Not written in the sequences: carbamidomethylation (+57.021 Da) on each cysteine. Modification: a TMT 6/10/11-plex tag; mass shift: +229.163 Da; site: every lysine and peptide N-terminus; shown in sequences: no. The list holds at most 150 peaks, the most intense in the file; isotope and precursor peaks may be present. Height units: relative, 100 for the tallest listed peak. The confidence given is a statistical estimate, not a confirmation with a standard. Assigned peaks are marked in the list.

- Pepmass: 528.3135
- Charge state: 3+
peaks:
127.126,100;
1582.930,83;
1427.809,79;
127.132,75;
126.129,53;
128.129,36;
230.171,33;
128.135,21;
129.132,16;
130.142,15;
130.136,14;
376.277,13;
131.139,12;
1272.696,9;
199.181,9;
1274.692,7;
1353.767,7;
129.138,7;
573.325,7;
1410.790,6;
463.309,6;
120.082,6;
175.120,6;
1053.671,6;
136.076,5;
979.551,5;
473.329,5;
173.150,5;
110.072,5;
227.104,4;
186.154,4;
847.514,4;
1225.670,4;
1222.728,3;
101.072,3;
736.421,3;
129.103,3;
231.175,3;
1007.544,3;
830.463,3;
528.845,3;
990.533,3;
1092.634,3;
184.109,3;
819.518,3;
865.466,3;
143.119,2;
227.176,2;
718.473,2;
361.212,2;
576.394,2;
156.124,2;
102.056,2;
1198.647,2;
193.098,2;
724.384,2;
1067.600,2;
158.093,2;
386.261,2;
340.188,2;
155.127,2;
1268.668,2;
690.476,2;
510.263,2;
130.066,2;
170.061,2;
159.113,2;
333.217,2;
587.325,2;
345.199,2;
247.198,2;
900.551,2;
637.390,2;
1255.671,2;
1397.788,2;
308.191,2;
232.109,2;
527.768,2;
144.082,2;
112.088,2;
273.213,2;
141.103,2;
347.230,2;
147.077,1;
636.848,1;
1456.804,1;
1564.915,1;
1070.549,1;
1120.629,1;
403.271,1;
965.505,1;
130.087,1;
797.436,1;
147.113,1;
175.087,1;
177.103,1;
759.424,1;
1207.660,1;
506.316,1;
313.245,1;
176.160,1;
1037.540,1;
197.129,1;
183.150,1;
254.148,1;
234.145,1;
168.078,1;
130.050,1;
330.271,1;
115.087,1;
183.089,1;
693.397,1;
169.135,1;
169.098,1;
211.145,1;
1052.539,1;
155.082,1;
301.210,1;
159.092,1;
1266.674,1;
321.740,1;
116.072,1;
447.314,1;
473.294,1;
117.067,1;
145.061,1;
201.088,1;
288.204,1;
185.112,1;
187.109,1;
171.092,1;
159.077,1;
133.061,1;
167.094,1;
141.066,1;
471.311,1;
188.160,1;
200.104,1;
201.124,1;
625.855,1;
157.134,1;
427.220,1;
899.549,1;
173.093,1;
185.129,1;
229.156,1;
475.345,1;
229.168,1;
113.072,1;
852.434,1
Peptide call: unidentified
Neutral mass: 1581.919 Da

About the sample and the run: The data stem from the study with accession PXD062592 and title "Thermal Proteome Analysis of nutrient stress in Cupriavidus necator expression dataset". Sample origin: Cupriavidus necator H16. The sample: strain: H16; material: cells. enzyme=trypsin. Recorded on Q Exactive. Charge deconvolution was applied to those fragments whose charge was readable.